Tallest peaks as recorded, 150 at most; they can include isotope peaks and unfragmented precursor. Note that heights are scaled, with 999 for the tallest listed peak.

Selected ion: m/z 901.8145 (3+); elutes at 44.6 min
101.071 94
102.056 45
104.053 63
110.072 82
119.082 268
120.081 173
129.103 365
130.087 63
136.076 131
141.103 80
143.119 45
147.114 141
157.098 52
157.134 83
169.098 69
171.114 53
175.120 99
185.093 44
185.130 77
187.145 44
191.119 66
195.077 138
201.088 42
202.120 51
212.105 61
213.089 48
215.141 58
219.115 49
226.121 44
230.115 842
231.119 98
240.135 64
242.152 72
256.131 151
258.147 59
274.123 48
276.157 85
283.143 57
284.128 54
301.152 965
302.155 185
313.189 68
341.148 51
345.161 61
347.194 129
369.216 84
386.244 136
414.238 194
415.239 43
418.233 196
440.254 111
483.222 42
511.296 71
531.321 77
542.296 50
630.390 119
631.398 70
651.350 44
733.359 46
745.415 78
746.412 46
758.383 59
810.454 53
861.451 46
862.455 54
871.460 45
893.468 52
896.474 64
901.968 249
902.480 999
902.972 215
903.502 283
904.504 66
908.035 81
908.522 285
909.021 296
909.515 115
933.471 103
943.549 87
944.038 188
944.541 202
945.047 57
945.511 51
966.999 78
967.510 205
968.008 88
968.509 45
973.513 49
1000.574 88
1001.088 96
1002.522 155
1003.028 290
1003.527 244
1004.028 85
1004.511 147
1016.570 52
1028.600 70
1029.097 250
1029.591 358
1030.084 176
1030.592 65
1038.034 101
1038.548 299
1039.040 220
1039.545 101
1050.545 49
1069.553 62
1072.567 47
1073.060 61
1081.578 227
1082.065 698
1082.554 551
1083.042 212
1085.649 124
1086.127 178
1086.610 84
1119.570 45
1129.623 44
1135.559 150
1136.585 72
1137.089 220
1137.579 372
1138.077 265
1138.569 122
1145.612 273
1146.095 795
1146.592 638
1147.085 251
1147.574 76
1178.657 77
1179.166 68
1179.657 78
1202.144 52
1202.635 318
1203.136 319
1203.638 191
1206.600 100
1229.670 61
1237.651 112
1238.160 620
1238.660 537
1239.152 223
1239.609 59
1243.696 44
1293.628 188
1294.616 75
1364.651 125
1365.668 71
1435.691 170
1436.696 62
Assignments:
y1	147.114
y2	276.157
y3	347.194
y4	418.233
y5	531.321
y6	630.390
y7	745.415
y9	973.513
y10	1129.623
y17 2+	966.999
y18 2+	1002.522
y19 2+	1038.034
y22 2+	1202.144
y23 2+	1237.651
b2	230.115
b3	301.152
b4	414.238
b5	542.296
y1-H2O	129.103
y1-NH3	130.087
y2-H2O	258.147
y16-H2O 2+	893.468
y20-H2O 2+	1072.567
y21-H2O 2+	1136.585
y21-NH3 2+	1137.089
b2-H2O	212.105
b2-NH3	213.089
b3-H2O	283.143
b3-NH3	284.128
a2	202.120
a4	386.244
int. QAI	313.189
Imm-Q	101.071
Imm-E	102.056
Imm-M	104.053
b2 isotope	231.119
b3 isotope	302.155
b4 isotope	415.239
y6 isotope	631.398
y7 isotope	746.412
y18 2+ isotope	1003.028
y18 2+ 2nd isotope	1003.527
y18 2+ 3rd isotope	1004.028
y20-H2O 2+ isotope	1073.060
Ranked matches:
- TQAIQSAAESTEMLLRIDDVIAAEK, strong, 90%
Molecular formula: C114H195N31O42S
Precursor mass error: +15.5 ppm
Matched intensity: 27%
Bond coverage: 16 of 24
Order not shown by the fragments: T1-Q2, E9-L15, I17-D18

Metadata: Species listed for the study: Nitratidesulfovibrio vulgaris str. Hildenborough and Methanococcus maripaludis S2. Sample conditions: material: whole cells; medium: CCMA medium, anaerobic, 37 °C; time: stationary phase. The digest was prepared with trypsin. Instrument: Orbitrap Exploris 480; fragmentation: HCD.